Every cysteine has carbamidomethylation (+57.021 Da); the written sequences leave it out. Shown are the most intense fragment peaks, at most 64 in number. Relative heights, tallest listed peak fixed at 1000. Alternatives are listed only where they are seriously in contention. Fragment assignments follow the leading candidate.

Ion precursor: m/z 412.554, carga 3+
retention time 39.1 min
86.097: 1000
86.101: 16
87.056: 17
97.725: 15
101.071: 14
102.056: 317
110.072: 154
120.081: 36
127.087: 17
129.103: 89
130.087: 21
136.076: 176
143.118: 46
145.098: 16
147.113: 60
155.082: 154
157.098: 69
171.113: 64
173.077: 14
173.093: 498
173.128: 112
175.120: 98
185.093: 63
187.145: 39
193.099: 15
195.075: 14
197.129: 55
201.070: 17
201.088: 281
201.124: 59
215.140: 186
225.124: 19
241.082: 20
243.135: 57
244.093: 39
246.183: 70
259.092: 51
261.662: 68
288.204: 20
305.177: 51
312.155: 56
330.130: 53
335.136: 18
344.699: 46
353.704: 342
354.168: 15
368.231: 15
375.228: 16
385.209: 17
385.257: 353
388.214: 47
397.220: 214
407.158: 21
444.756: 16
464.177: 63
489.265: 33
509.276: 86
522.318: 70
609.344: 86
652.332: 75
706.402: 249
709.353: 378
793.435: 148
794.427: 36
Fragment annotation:
- Imm-L/I, 86.097
- Imm-E, 102.056
- Imm-H, 110.072
- internal SP-CO, 157.098
- a2, 173.093
- internal LS-CO, 173.128
- y1, 175.120
- internal SP, 185.093
- b2, 201.088
- internal LS, 201.124
- internal EL-CO, 215.140
- internal EL-H2O, 225.124
- internal EE-H2O, 241.082
- internal EL, 243.135
- internal EE, 259.092
- y4 2+, 261.662
- y2, 288.204
- y5 2+, 305.177
- b3, 330.130
- y6-H2O 2+, 344.699
- y6 2+, 353.704
- y3-NH3, 368.231
- internal LSPS, 385.209
- y3, 385.257
- y7-H2O 2+, 388.214
- y7 2+, 397.220
- y8-H2O 2+, 444.756
- y9-H2O 2+, 509.276
- y4, 522.318
- y5, 609.344
- y6, 706.402
- y7, 793.435
Peptide call: AEELSPSHPIR
Reliability: confident, 99%
Mods: none
Elemental formula: C53H86N16O18
Calculated monoisotopic mass: 1234.6306 Da
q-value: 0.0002
Species: Nematostella vectensis
Observed mass: 1234.640 Da

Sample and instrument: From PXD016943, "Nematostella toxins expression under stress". Species of origin: Nematostella vectensis. Conditions of this sample: material: whole polyps (3 females pooled); strain: North Carolina population; treatment: control (20 °C, normal conditions). The proteins had been digested by trypsin. Spectra were recorded on Q Exactive using HCD fragmentation.